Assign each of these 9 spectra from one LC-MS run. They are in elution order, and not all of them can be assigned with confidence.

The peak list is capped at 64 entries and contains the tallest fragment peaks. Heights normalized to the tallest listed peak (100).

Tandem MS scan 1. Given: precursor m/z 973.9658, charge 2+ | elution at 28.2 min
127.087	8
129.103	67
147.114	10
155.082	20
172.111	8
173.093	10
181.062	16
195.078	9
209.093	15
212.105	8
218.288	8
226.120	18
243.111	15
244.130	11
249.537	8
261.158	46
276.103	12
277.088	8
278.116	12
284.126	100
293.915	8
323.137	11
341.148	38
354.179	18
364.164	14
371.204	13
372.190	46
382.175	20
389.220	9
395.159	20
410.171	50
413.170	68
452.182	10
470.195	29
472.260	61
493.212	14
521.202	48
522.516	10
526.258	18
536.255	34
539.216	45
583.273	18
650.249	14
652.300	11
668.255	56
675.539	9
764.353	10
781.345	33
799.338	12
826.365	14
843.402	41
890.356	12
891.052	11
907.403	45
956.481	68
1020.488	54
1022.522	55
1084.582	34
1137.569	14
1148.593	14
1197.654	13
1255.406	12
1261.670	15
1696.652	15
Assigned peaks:
internal-PGE	284.126
internal-PGEE	413.170
y1-H2O	129.103
y4-CH4SO	472.260
b7-H2O	668.255
b10-H2O	1022.522
y8	1020.488
b5-H2O	410.171
y3-NH3	372.190
y2	261.158
y7	907.403
b6-H2O	539.216
y7-CH4SO	843.402
internal-GPGE	341.148
y4	536.255
y9-CH4SO	1084.582
b8-H2O	781.345
internal-PGEEL	526.258
y10	1261.670
b11-NH3	1137.569
y9	1148.593
y2-NH3	244.130
y1	147.114
y3	389.220
internal-GPG	212.105
Possible peptides:
1. ESGPGEELKINQEM(ox)QNK: firm, 99%
Precursor error: +6.1 ppm
From protein: BBSome complex member BBS7 (BBS7, Q8IWZ6)
Protein positions: 325-341
Organism: Homo sapiens

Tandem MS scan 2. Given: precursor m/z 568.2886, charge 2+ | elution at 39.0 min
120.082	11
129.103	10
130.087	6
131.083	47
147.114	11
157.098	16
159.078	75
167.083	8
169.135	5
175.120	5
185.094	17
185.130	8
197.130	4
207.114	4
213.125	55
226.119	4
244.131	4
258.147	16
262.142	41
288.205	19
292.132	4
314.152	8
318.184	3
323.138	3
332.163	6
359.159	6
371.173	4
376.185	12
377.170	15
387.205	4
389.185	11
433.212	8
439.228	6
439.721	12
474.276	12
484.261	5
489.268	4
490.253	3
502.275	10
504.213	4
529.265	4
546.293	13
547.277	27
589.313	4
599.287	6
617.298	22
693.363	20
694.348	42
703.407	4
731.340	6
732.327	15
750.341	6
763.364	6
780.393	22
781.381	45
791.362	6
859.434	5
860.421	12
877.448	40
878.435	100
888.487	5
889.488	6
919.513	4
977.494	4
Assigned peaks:
y8	878.435
b2	159.078
a2	131.083
y7	781.381
y6	694.348
y2	262.142
y5	547.277
internal-PSFGIN(deam)	617.298
internal-PS	185.094
b3	258.147
internal-PS-CO	157.098
y3	377.170
y8 2+	439.721
y8-H2O	860.421
y1	147.114
imm. F	120.082
internal-PSFG	389.185
y1-H2O	129.103
internal-FGIN(deam)	433.212
internal-PSF-H2O	314.152
internal-PS-H2O	167.083
y7-H2O	763.364
y1-NH3	130.087
y3-H2O	359.159
internal-PSF	332.163
internal-VP-CO	169.135
internal-VP	197.130
internal-SFG	292.132
y9	977.494
y2-H2O	244.131
y5-H2O	529.265
y4	490.253
internal-FGI	318.184
Possible peptides:
1. SAVPSFGIN(deam)DK: firm, 99%
Precursor error: +6.1 ppm
From protein: BBSome complex member BBS7 (BBS7, Q8IWZ6)
Protein positions: 374-384
Organism: Homo sapiens

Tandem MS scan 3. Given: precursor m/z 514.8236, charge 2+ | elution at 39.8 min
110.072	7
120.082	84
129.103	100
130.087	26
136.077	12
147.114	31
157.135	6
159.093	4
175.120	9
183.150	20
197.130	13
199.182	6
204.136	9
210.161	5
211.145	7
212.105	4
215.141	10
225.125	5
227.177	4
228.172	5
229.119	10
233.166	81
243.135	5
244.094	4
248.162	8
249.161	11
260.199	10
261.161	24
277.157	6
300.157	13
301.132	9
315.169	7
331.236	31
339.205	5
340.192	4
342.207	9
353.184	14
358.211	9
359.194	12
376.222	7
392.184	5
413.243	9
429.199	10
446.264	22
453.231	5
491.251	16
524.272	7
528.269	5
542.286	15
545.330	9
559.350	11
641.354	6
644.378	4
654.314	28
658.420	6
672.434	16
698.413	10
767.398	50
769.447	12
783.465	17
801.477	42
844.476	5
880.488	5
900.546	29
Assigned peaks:
y1-H2O	129.103
y7	801.477
y1	147.114
y3	331.236
y8	900.546
y1-NH3	130.087
y4	446.264
y7-H2O	783.465
y6	672.434
internal-IDA	300.157
b7	769.447
y5	559.350
y2	260.199
b6	698.413
internal-VQ(deam)L	342.207
internal-LIDA	413.243
b7-H2O 2+	376.222
b2-NH3	211.145
b2-H2O	210.161
b3-H2O	339.205
b2	228.172
b3-NH3	340.192
Possible peptides:
1. KVQ(deam)LIDALK: firm, 99%
Precursor error: +4.8 ppm
From protein: BBSome complex member BBS7 (BBS7, Q8IWZ6)
Protein positions: 622-630
Organism: Homo sapiens

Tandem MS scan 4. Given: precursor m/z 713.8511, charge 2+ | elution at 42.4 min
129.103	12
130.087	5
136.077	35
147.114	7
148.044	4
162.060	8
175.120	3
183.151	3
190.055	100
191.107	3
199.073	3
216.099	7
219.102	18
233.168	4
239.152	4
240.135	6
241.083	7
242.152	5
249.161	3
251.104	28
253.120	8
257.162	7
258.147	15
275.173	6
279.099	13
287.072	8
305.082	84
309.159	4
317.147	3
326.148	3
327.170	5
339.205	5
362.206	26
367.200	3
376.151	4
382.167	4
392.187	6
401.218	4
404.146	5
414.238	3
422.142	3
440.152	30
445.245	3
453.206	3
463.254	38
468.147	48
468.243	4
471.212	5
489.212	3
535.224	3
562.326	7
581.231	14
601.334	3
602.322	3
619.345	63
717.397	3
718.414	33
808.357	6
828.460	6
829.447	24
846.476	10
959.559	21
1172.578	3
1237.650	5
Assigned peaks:
b1	190.055
b2	305.082
y6	619.345
b3	468.147
y4	463.254
imm. Y	136.077
y7	718.414
a3	440.152
internal-DY-CO	251.104
y3	362.206
y8-NH3	829.447
y9	959.559
y2-NH3	258.147
b4	581.231
internal-DY	279.099
y1-H2O	129.103
y8	846.476
b2-H2O	287.072
a1	162.060
y1	147.114
b2-CH4SO	241.083
internal-SQ	216.099
y2-H2O	257.162
y5	562.326
y8-H2O	828.460
internal-DYL	392.187
y2	275.173
b6	808.357
internal-LQ	242.152
b3-CH4SO	404.146
y11	1237.650
y1-NH3	130.087
y4-H2O	445.245
y6-H2O	601.334
internal-TSQ	317.147
y6-NH3	602.322
Possible peptides:
1. (ac)-M(ox)DYLQVGVTSQK: firm, 99%
Precursor error: +4.7 ppm
From protein: BBSome complex member BBS7 (BBS7, Q8IWZ6)
Protein positions: 8-19
Organism: Homo sapiens

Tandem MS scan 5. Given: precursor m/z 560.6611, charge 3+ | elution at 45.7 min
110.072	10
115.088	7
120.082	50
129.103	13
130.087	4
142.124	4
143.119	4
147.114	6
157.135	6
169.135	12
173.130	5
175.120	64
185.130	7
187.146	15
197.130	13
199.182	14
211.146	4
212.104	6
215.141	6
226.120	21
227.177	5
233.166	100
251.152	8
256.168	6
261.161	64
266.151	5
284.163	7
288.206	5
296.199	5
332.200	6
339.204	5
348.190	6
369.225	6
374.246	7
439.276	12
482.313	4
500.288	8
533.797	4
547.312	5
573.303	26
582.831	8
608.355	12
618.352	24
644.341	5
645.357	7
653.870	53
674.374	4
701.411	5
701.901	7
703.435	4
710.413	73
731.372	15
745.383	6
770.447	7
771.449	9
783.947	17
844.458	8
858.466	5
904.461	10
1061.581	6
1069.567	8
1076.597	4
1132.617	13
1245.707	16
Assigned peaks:
a2	233.166
y13 2+	710.413
y1	175.120
b2	261.161
y12 2+	653.870
imm. F	120.082
y11 2+	618.352
y14 2+	783.947
y5	608.355
y7 2+	439.276
y10 2+	582.831
internal-IA	185.130
y12-NH3 2+	645.357
b3	374.246
y13-NH3 2+	701.901
internal-FIA	332.200
internal-IA-CO	157.135
internal-IAA	256.168
y9 2+	547.312
y13-H2O 2+	701.411
y9-NH3	1076.597
Possible peptides:
1. IFIAAASEIRGFTKR: firm, 99%
Precursor error: +5.7 ppm
From protein: BBSome complex member BBS7 (BBS7, Q8IWZ6)
Protein positions: 82-96
Organism: Homo sapiens

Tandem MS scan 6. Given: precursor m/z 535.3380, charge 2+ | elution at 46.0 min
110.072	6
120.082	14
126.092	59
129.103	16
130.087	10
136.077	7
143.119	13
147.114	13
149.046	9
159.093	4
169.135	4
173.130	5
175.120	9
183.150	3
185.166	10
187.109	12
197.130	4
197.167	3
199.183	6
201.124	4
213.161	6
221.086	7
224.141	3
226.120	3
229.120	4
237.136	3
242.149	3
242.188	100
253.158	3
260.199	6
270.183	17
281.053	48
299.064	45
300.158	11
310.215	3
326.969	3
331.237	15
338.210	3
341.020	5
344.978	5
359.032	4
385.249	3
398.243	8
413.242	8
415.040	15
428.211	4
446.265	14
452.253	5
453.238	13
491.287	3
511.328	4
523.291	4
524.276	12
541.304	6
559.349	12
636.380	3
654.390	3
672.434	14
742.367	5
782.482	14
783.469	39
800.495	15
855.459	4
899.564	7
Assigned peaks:
a2	242.188
y7-NH3	783.469
b2	270.183
y1-H2O	129.103
y3	331.237
y7	800.495
y4	446.265
y7-H2O	782.482
y6	672.434
a1	143.119
y1	147.114
y5	559.349
internal-IDA	300.158
y1-NH3	130.087
b3	398.243
internal-LIDA	413.242
y8	899.564
y2	260.199
internal-ID	229.120
internal-ID-CO	201.124
b4	511.328
b2-NH3	253.158
Possible peptides:
1. (ac)-KVQLIDALK: fair, 70%
2. K(ac)VQLIDALK: speculative, 30%
From protein: BBSome complex member BBS7 (BBS7, Q8IWZ6)
Protein positions: 622-630
Organism: Homo sapiens

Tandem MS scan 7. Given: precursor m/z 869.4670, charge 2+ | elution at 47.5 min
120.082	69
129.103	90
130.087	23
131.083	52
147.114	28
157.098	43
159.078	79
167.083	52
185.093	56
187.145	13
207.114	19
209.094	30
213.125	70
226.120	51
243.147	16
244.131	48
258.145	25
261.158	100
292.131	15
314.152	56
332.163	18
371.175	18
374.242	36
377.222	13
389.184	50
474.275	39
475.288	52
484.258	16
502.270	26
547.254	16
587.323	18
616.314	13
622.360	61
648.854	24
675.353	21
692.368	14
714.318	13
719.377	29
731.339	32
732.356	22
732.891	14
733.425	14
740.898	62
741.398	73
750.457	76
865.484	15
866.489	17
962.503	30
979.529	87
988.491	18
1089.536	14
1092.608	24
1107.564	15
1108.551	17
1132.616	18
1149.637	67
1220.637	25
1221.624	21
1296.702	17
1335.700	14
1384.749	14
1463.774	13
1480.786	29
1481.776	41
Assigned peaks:
y2	261.158
y1-H2O	129.103
y8	979.529
b2	159.078
y6	750.457
b8-H2O	741.398
imm. F	120.082
y10	1149.637
y13 2+	740.898
y5	622.360
internal-PSF-H2O	314.152
internal-PS	185.093
a2	131.083
internal-PS-H2O	167.083
y4	475.288
internal-PSFG	389.184
y2-NH3	244.131
internal-PS-CO	157.098
y3	374.242
y8-NH3	962.503
y13	1480.786
y1	147.114
internal-PSFGI	502.270
b3	258.145
y9	1092.608
y11 2+	648.854
y1-NH3	130.087
y10-NH3	1132.616
internal-PSF	332.163
y11	1296.702
y2-H2O	243.147
internal-SFG	292.131
y7	865.484
y6-NH3	733.425
y12 2+	692.368
internal-PSFGIN	616.314
y13-NH3	1463.774
internal-KFT	377.222
Possible peptides:
1. SAVPSFGINDKFTLNK: firm, 99%
Precursor error: +5.6 ppm
From protein: BBSome complex member BBS7 (BBS7, Q8IWZ6)
Protein positions: 374-389
Organism: Homo sapiens

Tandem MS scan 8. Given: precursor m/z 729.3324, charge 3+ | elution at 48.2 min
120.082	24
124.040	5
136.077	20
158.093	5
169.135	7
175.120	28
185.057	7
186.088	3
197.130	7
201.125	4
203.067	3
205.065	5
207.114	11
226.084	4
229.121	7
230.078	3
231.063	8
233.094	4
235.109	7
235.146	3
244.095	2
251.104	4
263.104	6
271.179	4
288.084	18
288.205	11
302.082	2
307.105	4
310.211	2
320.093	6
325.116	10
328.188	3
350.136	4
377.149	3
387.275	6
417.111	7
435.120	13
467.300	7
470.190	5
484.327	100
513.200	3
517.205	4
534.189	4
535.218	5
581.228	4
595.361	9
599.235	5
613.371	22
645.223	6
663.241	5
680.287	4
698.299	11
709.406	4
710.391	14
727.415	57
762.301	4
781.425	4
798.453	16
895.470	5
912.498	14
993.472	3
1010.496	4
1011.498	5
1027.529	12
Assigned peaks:
y4	484.327
y6	727.415
y1	175.120
imm. F	120.082
y5	613.371
imm. Y	136.077
b3	288.084
y7	798.453
y8	912.498
y6-NH3	710.391
b4	435.120
y9	1027.529
y2	288.205
internal-SF-CO	207.114
b7-CH4SO	698.299
y5-H2O	595.361
b2	231.063
b4-H2O	417.111
y4-NH3	467.300
internal-PV	197.130
internal-SF	235.109
internal-VE	229.121
internal-PV-CO	169.135
internal-DGM(ox)	320.093
b6-H2O	645.223
y3	387.275
internal-FD	263.104
b5-CH4SO	470.190
y8-NH3	895.470
b6-CH4SO	599.235
internal-GM(ox)	205.065
b6	663.241
y1-NH3	158.093
y9-NH3 M+1	1011.498
internal-YS-H2O	233.094
internal-YS	251.104
y9-NH3	1010.496
b5	534.189
internal-SFD	350.136
y7-NH3	781.425
internal-VE-CO	201.125
y6-H2O	709.406
y2-NH3	271.179
b7	762.301
internal-NE-H2O	226.084
internal-VEV	328.188
internal-DN	230.078
internal-NA	186.088
a2	203.067
internal-YSFD	513.200
internal-FDN	377.149
internal-NE	244.095
Possible peptides:
1. DDGM(ox)VEVYSFDNANEPVLR: firm, 99%
Precursor error: +5.5 ppm
From protein: BBSome complex member BBS7 (BBS7, Q8IWZ6)
Protein positions: 262-280
Organism: Homo sapiens

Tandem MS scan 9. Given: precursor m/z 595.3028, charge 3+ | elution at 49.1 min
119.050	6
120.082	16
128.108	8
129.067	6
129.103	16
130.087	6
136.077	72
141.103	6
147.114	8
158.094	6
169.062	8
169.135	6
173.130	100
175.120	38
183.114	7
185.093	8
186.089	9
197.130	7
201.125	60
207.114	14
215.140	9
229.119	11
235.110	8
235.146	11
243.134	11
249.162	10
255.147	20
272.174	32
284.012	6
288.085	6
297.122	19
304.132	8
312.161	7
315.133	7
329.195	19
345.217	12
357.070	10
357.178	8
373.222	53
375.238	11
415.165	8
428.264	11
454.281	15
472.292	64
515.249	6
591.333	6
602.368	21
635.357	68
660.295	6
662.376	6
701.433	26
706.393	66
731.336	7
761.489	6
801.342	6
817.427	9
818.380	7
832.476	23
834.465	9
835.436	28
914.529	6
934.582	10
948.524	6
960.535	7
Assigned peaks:
a2	173.130
imm. Y	136.077
y5	635.357
y6	706.393
y4	472.292
b2	201.125
y3	373.222
y1	175.120
y2	272.174
y7	835.436
y2-NH3	255.147
internal-EGQ-H2O	297.122
y4-H2O	454.281
internal-AY-CO	207.114
internal-IE	243.134
y7-H2O	817.427
internal-TL	215.140
internal-GQ	186.089
internal-AY	235.110
internal-TL-H2O	197.130
b2-H2O	183.114
internal-EGQ	315.133
b8-H2O	818.380
b3-H2O	312.161
b5	515.249
y1-NH3	158.094
y8	948.524
Possible peptides:
1. SIEGQYGTLQ(deam)AYVTPR: firm, 99%
Precursor error: +4.3 ppm
From protein: BBSome complex member BBS7 (BBS7, Q8IWZ6)
Protein positions: 460-475
Organism: Homo sapiens

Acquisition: Biological source: Homo sapiens. The enzyme used for digestion was trypsin. Fragmented by HCD.